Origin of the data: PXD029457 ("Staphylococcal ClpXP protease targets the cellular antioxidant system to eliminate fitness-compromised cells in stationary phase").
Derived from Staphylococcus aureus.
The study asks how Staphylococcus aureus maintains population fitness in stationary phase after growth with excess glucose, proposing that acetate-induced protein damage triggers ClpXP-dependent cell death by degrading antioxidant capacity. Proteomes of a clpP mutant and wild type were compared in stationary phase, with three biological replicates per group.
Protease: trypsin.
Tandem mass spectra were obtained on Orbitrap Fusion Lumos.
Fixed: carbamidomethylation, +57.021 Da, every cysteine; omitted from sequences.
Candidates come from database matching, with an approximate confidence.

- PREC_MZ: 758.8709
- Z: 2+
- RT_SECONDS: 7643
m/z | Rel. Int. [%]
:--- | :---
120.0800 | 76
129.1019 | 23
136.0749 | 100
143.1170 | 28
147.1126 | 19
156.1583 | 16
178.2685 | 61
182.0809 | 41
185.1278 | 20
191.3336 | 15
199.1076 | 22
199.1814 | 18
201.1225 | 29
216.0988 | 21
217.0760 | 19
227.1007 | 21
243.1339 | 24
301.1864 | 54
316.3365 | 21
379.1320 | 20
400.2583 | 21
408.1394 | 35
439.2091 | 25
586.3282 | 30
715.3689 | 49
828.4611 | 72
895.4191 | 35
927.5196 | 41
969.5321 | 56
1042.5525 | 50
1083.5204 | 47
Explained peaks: 147.1126 [y1 +K] | 301.1864 [y3 +GP] | 400.2583 [y4 +V] | 586.3282 [y5 +W] | 715.3689 [y6 +E] | 828.4611 [y7 +I] | 927.5196 [y8 +V] | 1042.5525 [y9 +D] | 129.1019 [y1-H2O] | 408.1394 [internal YED] | 136.0749 [imm Y]
Call: [Gln->pyro-Glu]-QAYEDVIEWVGPK, firm
Modified residues: cyclisation to pyroglutamate on the N-terminus
Elemental formula: C71H101N15O22
Mass error: +1.8 ppm
Intensity explained: 45%
Bond coverage: 8 of 12
Protein: Putative NAD(P)H nitroreductase SAV2523 (SAV2523, Q99RB2)
Observed mass: 1515.727 Da
Order not shown by the fragments: Q1-E4, G11-P12